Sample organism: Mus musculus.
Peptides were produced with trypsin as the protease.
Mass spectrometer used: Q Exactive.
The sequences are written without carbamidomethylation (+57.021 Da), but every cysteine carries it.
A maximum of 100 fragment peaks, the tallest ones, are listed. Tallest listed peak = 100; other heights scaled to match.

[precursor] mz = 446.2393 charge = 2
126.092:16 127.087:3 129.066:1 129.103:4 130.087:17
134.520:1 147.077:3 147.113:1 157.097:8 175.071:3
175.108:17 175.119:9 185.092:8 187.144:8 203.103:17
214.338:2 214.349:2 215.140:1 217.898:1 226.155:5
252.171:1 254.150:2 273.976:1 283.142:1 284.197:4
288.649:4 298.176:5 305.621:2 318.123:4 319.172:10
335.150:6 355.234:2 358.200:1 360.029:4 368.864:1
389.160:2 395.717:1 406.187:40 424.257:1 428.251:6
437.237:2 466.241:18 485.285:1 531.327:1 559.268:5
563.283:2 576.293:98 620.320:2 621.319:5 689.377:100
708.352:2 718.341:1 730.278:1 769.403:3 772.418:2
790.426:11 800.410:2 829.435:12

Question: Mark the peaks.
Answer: 175.119 is y1, 335.150 is y2, 406.187 is y3, 576.293 is y4, 288.649 is y4++, 689.377 is y5, 790.426 is y6, 395.717 is y6++, 203.103 is b2, 318.123 is y2-NH3, 389.160 is y3-NH3, 559.268 is y4-NH3, 772.418 is y6-H2O, 185.092 is b2-H2O, 298.176 is b3-H2O, 175.108 is a2, 437.237 is p-H2O++, 187.144 is TI-CO internal, 215.140 is TI internal, 284.197 is IK(+42.01) internal, 355.234 is IK(+42.01)A internal, 126.092 is imm(K(ac)-NH3)

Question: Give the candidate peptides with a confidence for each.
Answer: {"TTIK(+42.01)ACR": "99%"}

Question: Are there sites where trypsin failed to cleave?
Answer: None were missed.

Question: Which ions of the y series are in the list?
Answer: y1, y2, y3, y4, y5 and y6.

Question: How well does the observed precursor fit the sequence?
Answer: Error -0.4 ppm vs. calculated m/z 446.2395.